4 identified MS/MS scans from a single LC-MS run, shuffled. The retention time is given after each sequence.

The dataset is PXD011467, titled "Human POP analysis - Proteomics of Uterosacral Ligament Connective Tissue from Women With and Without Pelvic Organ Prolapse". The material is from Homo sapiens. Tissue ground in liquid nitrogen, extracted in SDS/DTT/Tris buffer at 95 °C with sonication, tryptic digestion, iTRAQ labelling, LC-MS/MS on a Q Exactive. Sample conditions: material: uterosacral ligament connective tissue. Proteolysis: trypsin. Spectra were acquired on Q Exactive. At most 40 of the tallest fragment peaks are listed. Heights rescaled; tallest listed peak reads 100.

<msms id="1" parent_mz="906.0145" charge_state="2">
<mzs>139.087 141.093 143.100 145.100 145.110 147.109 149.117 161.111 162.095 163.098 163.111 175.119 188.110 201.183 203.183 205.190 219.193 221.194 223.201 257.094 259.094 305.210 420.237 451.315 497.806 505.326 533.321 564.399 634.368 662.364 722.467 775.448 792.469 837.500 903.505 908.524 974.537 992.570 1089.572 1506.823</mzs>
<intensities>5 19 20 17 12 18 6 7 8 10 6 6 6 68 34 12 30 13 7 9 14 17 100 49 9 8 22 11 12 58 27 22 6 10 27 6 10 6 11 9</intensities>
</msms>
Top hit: (+304.21)-DLELQADSAIK(+304.21)
Match confidence: 99%
Assigned peaks: 420.24 = b1, 662.36 = b3, 451.32 = y1, 722.47 = y4, 903.51 = b5, 533.32 = b2, 775.45 = b4, 305.21 = tag ion, 634.37 = a3, 1089.57 = b7, 564.40 = y2, 837.50 = y5, 974.54 = b6, 505.33 = a2, 908.52 = y6
Elution time: 40.1 minutes

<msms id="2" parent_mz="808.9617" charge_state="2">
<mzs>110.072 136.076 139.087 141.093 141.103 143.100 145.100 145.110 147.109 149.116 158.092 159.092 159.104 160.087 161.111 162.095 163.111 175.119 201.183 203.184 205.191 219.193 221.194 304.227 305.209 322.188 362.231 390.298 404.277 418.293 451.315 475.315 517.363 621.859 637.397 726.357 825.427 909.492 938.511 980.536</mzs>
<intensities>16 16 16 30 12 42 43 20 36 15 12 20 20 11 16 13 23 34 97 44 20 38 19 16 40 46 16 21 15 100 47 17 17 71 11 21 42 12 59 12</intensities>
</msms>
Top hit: (+304.21)-IFGSEAAWK(+304.21)
Match confidence: 98%
Assigned peaks: 418.29 = b1, 451.32 = y1, 305.21 = tag ion, 390.30 = a1, 159.09 = W immonium, 980.54 = b7, 909.49 = b6, 637.40 = y2
Elution time: 52.4 minutes

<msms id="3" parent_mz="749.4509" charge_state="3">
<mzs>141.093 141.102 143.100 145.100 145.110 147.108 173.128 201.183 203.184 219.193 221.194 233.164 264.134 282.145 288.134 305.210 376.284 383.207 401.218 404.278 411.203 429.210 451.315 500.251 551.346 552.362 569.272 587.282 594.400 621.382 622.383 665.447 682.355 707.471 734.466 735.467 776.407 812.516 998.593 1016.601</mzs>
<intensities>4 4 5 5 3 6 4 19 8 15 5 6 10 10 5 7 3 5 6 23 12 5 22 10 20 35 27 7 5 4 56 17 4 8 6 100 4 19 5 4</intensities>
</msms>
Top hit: (+304.21)-VFAIPPSFASIFLTK(+304.21)
Match confidence: 99%
Assigned peaks: 735.47 = b4, 622.38 = b3, 552.36 = y2, 404.28 = b1, 451.32 = y1, 551.35 = b2, 812.52 = y4, 665.45 = y3, 500.25 = internal-PPSFA, 282.15 = internal-PPS, 264.13 = internal-PPS-H2O, 707.47 = a4, 305.21 = tag ion, 587.28 = internal-PPSFAS, 998.59 = b7-H2O, 429.21 = internal-PPSF, 1016.60 = b7, 376.28 = a1
Elution time: 97.5 minutes

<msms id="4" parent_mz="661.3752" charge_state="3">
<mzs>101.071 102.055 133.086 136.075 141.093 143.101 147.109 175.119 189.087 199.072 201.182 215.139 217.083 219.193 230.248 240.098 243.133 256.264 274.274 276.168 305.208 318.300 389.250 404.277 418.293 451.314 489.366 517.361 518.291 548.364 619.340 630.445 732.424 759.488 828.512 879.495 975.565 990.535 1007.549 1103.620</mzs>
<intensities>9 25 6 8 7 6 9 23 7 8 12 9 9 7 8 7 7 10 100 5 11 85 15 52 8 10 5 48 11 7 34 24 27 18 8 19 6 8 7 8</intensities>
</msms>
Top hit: (+304.21)-VLLESEQFLTELTR
Match confidence: 99%
Assigned peaks: 404.28 = b1, 517.36 = b2, 619.34 = y5, 732.42 = y6, 102.06 = E immonium, 630.45 = b3, 175.12 = y1, 879.50 = y7, 759.49 = b4, 389.25 = y3, 518.29 = y4, 101.07 = Q immonium, 217.08 = internal-ES, 215.14 = internal-LT, 1103.62 = b7, 828.51 = b5-H2O, 199.07 = internal-ES-H2O, 990.54 = y8-NH3, 189.09 = internal-ES-CO, 1007.55 = y8, 243.13 = internal-LE, 975.57 = b6, 276.17 = y2, 489.37 = a2
Elution time: 102.2 minutes